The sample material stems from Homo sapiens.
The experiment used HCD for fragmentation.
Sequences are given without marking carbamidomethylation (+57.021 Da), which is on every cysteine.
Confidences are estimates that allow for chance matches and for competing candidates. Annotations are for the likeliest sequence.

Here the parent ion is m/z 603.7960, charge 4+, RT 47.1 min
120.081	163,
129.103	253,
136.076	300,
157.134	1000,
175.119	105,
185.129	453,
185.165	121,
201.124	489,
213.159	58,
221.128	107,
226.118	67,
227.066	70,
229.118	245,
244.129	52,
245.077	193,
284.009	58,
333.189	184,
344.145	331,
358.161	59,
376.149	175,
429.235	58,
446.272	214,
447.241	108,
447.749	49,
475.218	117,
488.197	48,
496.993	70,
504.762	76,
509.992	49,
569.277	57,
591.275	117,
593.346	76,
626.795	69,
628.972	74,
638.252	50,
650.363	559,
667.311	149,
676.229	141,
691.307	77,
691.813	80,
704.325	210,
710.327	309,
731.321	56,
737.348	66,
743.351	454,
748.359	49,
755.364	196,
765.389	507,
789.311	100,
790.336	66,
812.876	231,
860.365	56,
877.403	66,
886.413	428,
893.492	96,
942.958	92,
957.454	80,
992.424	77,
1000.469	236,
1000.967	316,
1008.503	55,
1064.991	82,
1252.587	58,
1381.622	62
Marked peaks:
120.081,imm. F
157.134,a2
175.119,y1
185.129,b2
185.165,internal LV-CO
201.124,internal IS
213.159,internal LV
227.066,internal ED-H2O
229.118,internal VE
244.129,internal DK
245.077,internal ED
333.189,y3
344.145,internal VED
358.161,internal EDI
446.272,y4
447.241,y8++
488.197,internal DKED
504.762,y9++
569.277,y10++
591.275,y15+++
593.346,y5
626.795,y11++
628.972,y16+++
650.363,y6
667.311,y17+++
691.307,y12++
691.813,y12++ isotope
710.327,y18+++
743.351,y19+++
748.359,y7-NH3
755.364,y13++
765.389,y7
812.876,y14++
877.403,y15-H2O++
886.413,y15++
893.492,y8
942.958,y16++
1000.469,y17++
1000.967,y17++ isotope
1008.503,y9
1064.991,y18++
1252.587,y11
1381.622,y12
Assignment: ALVEDIFDKEDEDKDGFISAR (confidence 0.99)
Modified residues: none | Precursor error: +2.3 ppm | Explained intensity: 79% | Backbone bonds with an ion: 18 of 20 | Measured neutral mass: 2411.155 Da | Order not shown by the fragments: A1-L2, S19-A20